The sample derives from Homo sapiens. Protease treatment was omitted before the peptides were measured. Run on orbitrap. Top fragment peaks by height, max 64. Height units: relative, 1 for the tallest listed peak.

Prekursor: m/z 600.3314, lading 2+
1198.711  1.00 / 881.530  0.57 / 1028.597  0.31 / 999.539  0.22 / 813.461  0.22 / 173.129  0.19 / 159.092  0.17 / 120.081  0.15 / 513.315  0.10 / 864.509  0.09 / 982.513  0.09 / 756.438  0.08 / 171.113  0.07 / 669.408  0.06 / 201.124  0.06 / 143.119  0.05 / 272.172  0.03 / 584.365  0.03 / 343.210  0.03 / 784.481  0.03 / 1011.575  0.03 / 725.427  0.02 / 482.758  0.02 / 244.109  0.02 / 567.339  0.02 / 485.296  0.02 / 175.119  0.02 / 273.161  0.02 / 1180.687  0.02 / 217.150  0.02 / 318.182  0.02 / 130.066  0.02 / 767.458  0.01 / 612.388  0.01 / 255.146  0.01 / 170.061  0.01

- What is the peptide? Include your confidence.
  TVWGSGVAVAPR
Probability correct: 0.99

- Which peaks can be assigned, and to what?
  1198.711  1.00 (none) / 881.530  0.57 (none) / 1028.597  0.31 (none) / 999.539  0.22 (y10) / 813.461  0.22 (y9) / 173.129  0.19 (a2) / 159.092  0.17 (imm. W) / 120.081  0.15 (none) / 513.315  0.10 (y5) / 864.509  0.09 (none) / 982.513  0.09 (y10-NH3) / 756.438  0.08 (y8) / 171.113  0.07 (none) / 669.408  0.06 (y7) / 201.124  0.06 (b2) / 143.119  0.05 (none) / 272.172  0.03 (y2) / 584.365  0.03 (none) / 343.210  0.03 (y3) / 784.481  0.03 (none) / 1011.575  0.03 (none) / 725.427  0.02 (none) / 482.758  0.02 (none) / 244.109  0.02 (none) / 567.339  0.02 (none) / 485.296  0.02 (none) / 175.119  0.02 (y1) / 273.161  0.02 (none) / 1180.687  0.02 (none) / 217.150  0.02 (none) / 318.182  0.02 (none) / 130.066  0.02 (none) / 767.458  0.01 (none) / 612.388  0.01 (y6) / 255.146  0.01 (y2-NH3) / 170.061  0.01 (none)